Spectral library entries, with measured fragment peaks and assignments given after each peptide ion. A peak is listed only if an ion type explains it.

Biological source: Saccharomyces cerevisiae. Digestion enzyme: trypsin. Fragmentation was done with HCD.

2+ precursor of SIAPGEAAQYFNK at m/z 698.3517
173.129	1000 (a2)
201.124	856 (b2)
562.774	794 (y10 2+)
120.081	479 (immonium F)
1027.495	448 (y9)
1124.543	445 (y10)
129.103	417 (y1-H2O)
841.425	306 (y7)
136.076	301 (immonium Y)
770.382	280 (y6)
147.113	244 (y1)
155.083	232 (internal-PG)
355.164	231 (internal-APGE)
284.126	225 (internal-PGE)
571.291	217 (y4)
554.260	203 (y4-NH3)
272.162	195 (b3)
226.119	168 (internal-APG)
130.087	168 (y1-NH3)
970.472	156 (y8)
261.156	151 (y2)
408.227	134 (y3)
1195.575	123 (y11)
141.103	112 (internal-AP-CO)
258.110	97 (internal-GEA)
169.097	94 (internal-AP)
101.072	91 (immonium Q)
682.317	88 (y5-NH3)
102.055	77 (immonium E)
244.167	71 (a3)
127.086	64 (internal-PG-CO)
Probability: 99%

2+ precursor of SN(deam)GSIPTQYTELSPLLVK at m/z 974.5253
136.076	1000 (immonium Y)
1488.838	955 (y13)
329.111	920 (b4-H2O)
347.122	536 (b4)
569.402	438 (y5)
1162.689	390 (y10)
999.617	359 (y9)
327.169	288 (internal-PTQ)
656.441	279 (y6)
442.197	231 (b5-H2O)
260.089	195 (b3)
745.425	188 (y13 2+ isotope)
129.103	179 (y1-H2O)
147.115	163 (y1)
769.529	152 (y7)
309.158	148 (internal-PTQ-H2O)
246.183	148 (y2)
203.067	148 (b2)
736.411	147 (y13-NH3 2+)
744.925	135 (y13 2+)
898.563	132 (y8)
Probability: 98%